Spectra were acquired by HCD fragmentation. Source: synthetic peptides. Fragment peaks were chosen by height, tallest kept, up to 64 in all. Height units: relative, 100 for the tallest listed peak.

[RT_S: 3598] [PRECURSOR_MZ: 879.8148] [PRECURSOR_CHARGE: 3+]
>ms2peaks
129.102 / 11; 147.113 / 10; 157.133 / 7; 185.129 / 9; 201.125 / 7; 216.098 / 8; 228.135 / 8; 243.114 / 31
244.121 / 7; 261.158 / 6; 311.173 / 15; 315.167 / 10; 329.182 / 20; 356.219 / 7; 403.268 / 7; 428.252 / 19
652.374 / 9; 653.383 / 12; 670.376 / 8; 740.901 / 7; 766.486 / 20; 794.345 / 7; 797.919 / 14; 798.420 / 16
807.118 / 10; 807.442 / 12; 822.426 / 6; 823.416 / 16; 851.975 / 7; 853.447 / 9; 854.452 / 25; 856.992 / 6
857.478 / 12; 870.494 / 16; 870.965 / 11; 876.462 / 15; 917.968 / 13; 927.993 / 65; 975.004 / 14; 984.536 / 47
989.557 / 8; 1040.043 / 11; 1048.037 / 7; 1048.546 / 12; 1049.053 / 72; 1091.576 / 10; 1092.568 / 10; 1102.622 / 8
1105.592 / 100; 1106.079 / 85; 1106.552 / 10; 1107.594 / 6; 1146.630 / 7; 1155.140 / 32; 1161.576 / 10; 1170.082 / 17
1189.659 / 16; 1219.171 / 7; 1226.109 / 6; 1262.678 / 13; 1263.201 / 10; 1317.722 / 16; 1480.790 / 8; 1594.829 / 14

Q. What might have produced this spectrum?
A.
* ISQVLELFLNYQSLIC(cam)ALEKQK (99%)

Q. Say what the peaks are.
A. y1-H2O = 129.10 | y1 = 147.11 | internal AL-CO = 157.13 | internal AL = 185.13 | b2 = 201.13 | internal SQ = 216.10 | internal QV = 228.14 | internal LF = 261.16 | b3-H2O = 311.17 | internal SQV = 315.17 | b3 = 329.18 | internal LEL = 356.22 | y3 = 403.27 | b4 = 428.25 | b6-H2O = 652.37 | b6 = 670.38 | y12(2+) = 740.90 | y13(2+) = 797.92 | y13(2+) 13C = 798.42 | y14(2+) = 854.45 | y7 = 876.46 | y15(2+) = 927.99 | y16(2+) = 984.54 | y8 = 989.56 | y17-H2O(2+) = 1040.04 | y17(2+) = 1049.05 | y9 = 1102.62 | y18(2+) = 1105.59 | y19-NH3(2+) = 1146.63 | y19(2+) = 1155.14 | y10 = 1189.66 | y20(2+) = 1219.17 | y21(2+) = 1262.68 | y11 = 1317.72 | y12 = 1480.79 | y13 = 1594.83